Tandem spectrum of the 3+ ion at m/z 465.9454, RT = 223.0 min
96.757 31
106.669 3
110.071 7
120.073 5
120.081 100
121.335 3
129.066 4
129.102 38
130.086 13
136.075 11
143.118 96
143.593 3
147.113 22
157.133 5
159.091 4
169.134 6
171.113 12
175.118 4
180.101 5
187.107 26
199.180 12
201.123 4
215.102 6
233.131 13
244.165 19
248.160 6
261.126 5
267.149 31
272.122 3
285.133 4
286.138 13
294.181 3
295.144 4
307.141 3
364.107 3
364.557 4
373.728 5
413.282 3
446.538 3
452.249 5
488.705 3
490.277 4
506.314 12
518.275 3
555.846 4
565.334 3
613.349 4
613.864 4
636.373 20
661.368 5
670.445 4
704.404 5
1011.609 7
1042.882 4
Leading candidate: GIDVGELKLNLPK, firm
Cleavages seen: 6 of 12
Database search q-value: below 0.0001
From protein: dihydrolipoyl dehydrogenase (TRIADDRAFT_63944, B3RY02)
Protein positions: 106-118
Order not fixed by the main ion series: G1-I2, G5-E6, L7-L11
Fragment matches: y(1)-H2O at 129.102, y(1)-NH3 at 130.086, a(2) at 143.118, y(1) at 147.113, b(2) at 171.113, y(2) at 244.165, int DVG at 272.122, b(3) at 286.138, y(7)++ at 413.282, y(9)++ at 506.314, y(10)++ at 555.846, y(11)++ at 613.349, y(9) at 1011.609

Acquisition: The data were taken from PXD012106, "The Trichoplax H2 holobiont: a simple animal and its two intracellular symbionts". The analysed material came from Trichoplax sp. H2. Recorded for this sample: material: whole animals. The peptides come from proteins digested with trypsin. Instrument: Q Exactive, HCD.